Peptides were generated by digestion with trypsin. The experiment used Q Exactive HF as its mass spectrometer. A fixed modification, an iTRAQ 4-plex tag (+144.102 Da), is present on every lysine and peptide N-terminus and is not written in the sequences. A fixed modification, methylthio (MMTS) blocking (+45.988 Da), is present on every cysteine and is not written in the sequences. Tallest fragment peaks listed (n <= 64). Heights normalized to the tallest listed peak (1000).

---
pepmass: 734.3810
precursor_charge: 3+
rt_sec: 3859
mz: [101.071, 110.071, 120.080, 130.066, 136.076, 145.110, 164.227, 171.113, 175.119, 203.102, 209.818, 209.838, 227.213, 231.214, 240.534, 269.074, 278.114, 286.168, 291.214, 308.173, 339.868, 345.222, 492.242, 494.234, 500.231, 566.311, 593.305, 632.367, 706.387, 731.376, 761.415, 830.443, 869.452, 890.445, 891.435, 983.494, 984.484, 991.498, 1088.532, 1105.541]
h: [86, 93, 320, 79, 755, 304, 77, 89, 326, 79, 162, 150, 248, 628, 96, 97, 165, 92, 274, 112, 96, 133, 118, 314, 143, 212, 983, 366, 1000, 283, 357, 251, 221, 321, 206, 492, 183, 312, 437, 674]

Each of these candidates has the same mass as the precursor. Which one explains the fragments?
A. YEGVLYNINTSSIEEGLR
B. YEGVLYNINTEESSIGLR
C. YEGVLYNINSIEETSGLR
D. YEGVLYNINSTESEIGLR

B. Count of matched b and y ions: 11 for A, 13 for B, 10 for C and 10 for D.

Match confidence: confident
Assigned peaks: 136.076: imm(Y), 145.110: tag ion, 171.113: internal-IG, 175.119: y1, 278.114: internal-YN, 308.173: b1, 345.222: y3, 494.234: b3, 593.305: b4, 632.367: y6, 706.387: b5, 761.415: y7, 869.452: b6, 890.445: y8, 983.494: b7, 991.498: y9, 1088.532: y10-NH3, 1105.541: y10